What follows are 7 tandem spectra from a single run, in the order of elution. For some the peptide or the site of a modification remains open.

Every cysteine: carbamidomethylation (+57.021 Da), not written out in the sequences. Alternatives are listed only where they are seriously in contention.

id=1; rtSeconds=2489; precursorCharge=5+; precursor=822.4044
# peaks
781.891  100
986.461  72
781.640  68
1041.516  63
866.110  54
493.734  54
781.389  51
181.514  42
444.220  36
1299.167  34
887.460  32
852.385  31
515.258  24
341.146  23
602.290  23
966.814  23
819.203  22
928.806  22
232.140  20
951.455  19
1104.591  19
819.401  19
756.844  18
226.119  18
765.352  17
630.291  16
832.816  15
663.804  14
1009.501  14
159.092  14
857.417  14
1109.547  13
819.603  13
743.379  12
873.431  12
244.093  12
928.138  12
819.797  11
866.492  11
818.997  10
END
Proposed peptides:
  KPAADM(ox)LNEPQDWPLAVMALTQHKGPVSDVSYSAPDGR (high, 90%)
Modified residues: oxidation on M6 | Calculated monoisotopic mass: 4106.9830 Da | Bond coverage: 13 of 37 | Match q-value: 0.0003 | Observed mass: 4106.986 Da | Order not shown by the fragments: K1-M6, P10-D12, P14-D29, P35-D36, G37-R38
Fragment assignments:
y2: 232.14
y4: 444.22
y5: 515.26
y6: 602.29
y7: 765.35
y8: 852.39
y9: 951.46
y25 3+: 866.11
y26 3+: 928.14
y29 3+: 1041.52
b6: 630.29
b7: 743.38
b8: 857.42
b9: 986.46
b9 2+: 493.73
b12 2+: 663.80
b13 2+: 756.84
parent-NH3 5+: 819.00
internal PQ: 226.12
internal NE: 244.09
internal NEP: 341.15
immonium W: 159.09
parent-NH3 5+ 13C: 819.20
parent-NH3 5+ 13C2: 819.40
parent-NH3 5+ 13C3: 819.60

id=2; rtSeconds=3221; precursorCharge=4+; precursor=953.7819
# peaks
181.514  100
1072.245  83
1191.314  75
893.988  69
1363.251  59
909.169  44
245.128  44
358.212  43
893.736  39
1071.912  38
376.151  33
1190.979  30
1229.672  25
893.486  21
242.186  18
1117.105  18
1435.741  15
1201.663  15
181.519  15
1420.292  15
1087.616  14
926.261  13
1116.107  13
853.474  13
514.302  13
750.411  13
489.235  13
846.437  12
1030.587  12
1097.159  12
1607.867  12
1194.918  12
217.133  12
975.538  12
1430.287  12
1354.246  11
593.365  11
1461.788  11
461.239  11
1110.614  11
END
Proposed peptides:
  IKPFIPDYIPAVGGIDEFIKVPRPDTKPDYLGLK (low, 60%)
  anything else (low, 40%)
Observed mass: 3811.098 Da
Fragment assignments:
y5: 593.37
y13 2+: 750.41
y19 2+: 1116.11
y22 2+: 1229.67
y25 2+: 1363.25
y25 3+: 909.17
y29 3+: 1071.91
y32 3+: 1190.98
y32 4+: 893.49
b2: 242.19
b9: 1087.62
y25-H2O 2+: 1354.25
internal PFI: 358.21
internal PDY: 376.15
internal IPDY: 489.24
y32 4+ 13C: 893.74
y32 4+ 13C2: 893.99
y29 3+ 13C: 1072.25
y32 3+ 13C: 1191.31

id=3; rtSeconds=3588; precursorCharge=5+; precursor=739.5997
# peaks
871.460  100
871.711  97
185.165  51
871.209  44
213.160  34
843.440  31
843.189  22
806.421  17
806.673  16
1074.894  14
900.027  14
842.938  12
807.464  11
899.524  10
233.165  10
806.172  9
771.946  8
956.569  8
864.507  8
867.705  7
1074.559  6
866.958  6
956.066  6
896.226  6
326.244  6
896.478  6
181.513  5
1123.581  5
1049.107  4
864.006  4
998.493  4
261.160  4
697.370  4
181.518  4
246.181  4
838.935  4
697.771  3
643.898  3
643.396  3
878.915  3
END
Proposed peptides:
  LVLFGDEEHEATKENALALAQEAGRTDLLSLIVK (high, 90%)
Modified residues: none | Calculated monoisotopic mass: 3692.9625 Da | Bond coverage: 10 of 33 | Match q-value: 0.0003 | Observed mass: 3692.962 Da | Order not shown by the fragments: L1-V2, G5-A16, Q21-E22, A23-I32, V33-K34
Fragment assignments:
y2: 246.18
y12 2+: 643.40
y14 2+: 771.95
y15 2+: 807.46
y16 2+: 864.01
y17 2+: 899.52
y18 2+: 956.07
y30 3+: 1074.56
y31 3+: 1123.58
b2: 213.16
b3: 326.24
a2: 185.17
y12 2+ 13C: 643.90
y16 2+ 13C: 864.51
y17 2+ 13C: 900.03
y18 2+ 13C: 956.57
y30 3+ 13C: 1074.89

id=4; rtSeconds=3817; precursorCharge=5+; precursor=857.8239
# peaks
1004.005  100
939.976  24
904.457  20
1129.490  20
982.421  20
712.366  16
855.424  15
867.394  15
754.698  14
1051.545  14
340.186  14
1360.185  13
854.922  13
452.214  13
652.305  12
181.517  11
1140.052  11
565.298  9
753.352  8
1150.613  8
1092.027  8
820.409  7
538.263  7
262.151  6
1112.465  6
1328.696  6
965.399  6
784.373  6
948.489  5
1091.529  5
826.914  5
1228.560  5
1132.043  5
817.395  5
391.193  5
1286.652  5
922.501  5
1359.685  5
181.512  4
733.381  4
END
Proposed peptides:
  RQFAAQDVAELVHGEGVAQPPQELFPLEVFDNTNFESR (high, 90%)
Modified residues: none | Calculated monoisotopic mass: 4284.0876 Da | Bond coverage: 18 of 37 | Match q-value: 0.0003 | Observed mass: 4284.083 Da | Order not shown by the fragments: R1-D7, V8-V12, G14-G16, P21-F25, P26-E28, S37-R38
Fragment assignments:
y2: 262.15
y3: 391.19
y4: 538.26
y5: 652.31
y6: 753.35
y7: 867.39
y8: 982.42
y9: 1129.49
y10: 1228.56
y13 2+: 784.37
y18 2+: 1091.53
y19 2+: 1140.05
b7: 817.40
b12: 1328.70
b13 2+: 733.38
b16 2+: 854.92
b17 2+: 904.46
b18 2+: 939.98
b19 2+: 1004.01
b25 2+: 1359.69
y8-NH3: 965.40
y9-NH3: 1112.47
internal PLE: 340.19
internal PPQE: 452.21
internal PPQEL: 565.30
internal PPQELF: 712.37
b16 2+ 13C: 855.42
y18 2+ 13C: 1092.03
b25 2+ 13C: 1360.19

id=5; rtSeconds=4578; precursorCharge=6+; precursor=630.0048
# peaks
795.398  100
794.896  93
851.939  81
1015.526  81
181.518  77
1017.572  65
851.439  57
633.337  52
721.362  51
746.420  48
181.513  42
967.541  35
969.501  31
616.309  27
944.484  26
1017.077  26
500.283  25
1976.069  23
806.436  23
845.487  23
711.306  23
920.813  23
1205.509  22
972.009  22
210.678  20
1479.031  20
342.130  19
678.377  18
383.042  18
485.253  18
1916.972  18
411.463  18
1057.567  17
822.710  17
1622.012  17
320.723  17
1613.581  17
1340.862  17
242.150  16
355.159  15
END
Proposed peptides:
  AYRELLVTAPGLGQYISGAILFEETLYQSTASGKK (high, 90%)
Modified residues: none | Calculated monoisotopic mass: 3773.9880 Da | Bond coverage: 12 of 34 | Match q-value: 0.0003 | Observed mass: 3773.985 Da | Order not shown by the fragments: A1-L5, T8-A9, P10-I16, G18-I20, E23-L26, S29-K35
Fragment assignments:
y7: 678.38
y8: 806.44
y9: 969.50
y9 2+: 485.25
y13 2+: 721.36
y14 2+: 794.90
y15 2+: 851.44
y18 2+: 972.01
y19 2+: 1015.53
b5: 633.34
b6: 746.42
b7: 845.49
b9: 1017.57
b5-NH3: 616.31
b9-H2O 2+: 500.28
internal GAI: 242.15
y14 2+ 13C: 795.40
y15 2+ 13C: 851.94

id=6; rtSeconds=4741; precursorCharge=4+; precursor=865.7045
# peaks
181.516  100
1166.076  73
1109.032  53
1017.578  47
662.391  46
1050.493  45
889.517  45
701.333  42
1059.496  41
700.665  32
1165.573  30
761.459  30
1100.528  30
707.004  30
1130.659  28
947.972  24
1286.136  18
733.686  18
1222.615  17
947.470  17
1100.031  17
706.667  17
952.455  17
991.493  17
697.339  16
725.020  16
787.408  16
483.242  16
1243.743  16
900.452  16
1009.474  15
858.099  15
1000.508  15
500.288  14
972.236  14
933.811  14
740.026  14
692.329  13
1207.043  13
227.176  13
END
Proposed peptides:
  LGALRSDHDIFQTFEGDNTVLLQQVSAMLLK (high, 90%)
Modified residues: none | Calculated monoisotopic mass: 3458.7868 Da | Bond coverage: 8 of 30 | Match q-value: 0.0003 | Observed mass: 3458.789 Da | Order not shown by the fragments: L1-D9, I10-T19, S26-K31
Fragment assignments:
y6: 662.39
y7: 761.46
y8: 889.52
y9: 1017.58
y10: 1130.66
y11: 1243.74
b9 2+: 483.24
b19 2+: 1059.50
b19 3+: 706.67
b20 2+: 1109.03
b21 2+: 1165.57
b23 2+: 1286.14
b24 3+: 900.45
y9-H2O 2+: 500.29
b9-H2O: 947.47
b19-H2O 2+: 1050.49
b20-H2O 2+: 1100.03
b20-NH3 2+: 1100.53
internal LL: 227.18
b19 3+ 13C: 707.00
b21 2+ 13C: 1166.08

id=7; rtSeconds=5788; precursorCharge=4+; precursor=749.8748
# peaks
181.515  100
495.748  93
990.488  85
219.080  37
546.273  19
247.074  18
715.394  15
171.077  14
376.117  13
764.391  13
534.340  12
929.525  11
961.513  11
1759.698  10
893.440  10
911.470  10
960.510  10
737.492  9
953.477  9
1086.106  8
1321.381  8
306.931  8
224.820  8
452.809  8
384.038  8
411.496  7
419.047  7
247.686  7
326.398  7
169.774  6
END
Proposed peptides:
  DMEFEDVIVSTIKDLGLTPEDDFVLR (high, 90%)
Modified residues: none | Calculated monoisotopic mass: 2995.4736 Da | Bond coverage: 7 of 25 | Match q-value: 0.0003 | Observed mass: 2995.470 Da | Order not shown by the fragments: D1-M2, F4-L17, F23-R26
Fragment assignments:
y4: 534.34
y6: 764.39
y7: 893.44
y8: 990.49
y8 2+: 495.75
y9 2+: 546.27
b2: 247.07
b3: 376.12
b17 2+: 953.48
a2: 219.08

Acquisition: The sample derives from Chlamydomonas reinhardtii. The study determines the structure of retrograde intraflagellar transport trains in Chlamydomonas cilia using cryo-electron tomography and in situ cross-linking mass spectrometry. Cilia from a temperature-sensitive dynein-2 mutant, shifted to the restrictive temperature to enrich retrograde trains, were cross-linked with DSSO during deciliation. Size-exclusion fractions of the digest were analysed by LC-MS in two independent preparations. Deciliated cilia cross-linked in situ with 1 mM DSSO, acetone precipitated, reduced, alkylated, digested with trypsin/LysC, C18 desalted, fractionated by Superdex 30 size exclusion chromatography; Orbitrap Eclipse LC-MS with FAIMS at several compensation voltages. Conditions of this sample: strain: CC-4422 (dhc1b-3, mt+); genotype: dhc1b-3 temperature-sensitive dynein-2 heavy chain mutant; material: cilia; treatment: 34 °C for 10 hours, in situ DSSO cross-linking; medium: Tris-acetate-phosphate (TAP); extract: DSSO cross-linked peptides, size exclusion chromatography fraction; fraction: SEC B2. The proteins were cleaved with trypsin. Mass spectrometer used: Orbitrap Eclipse.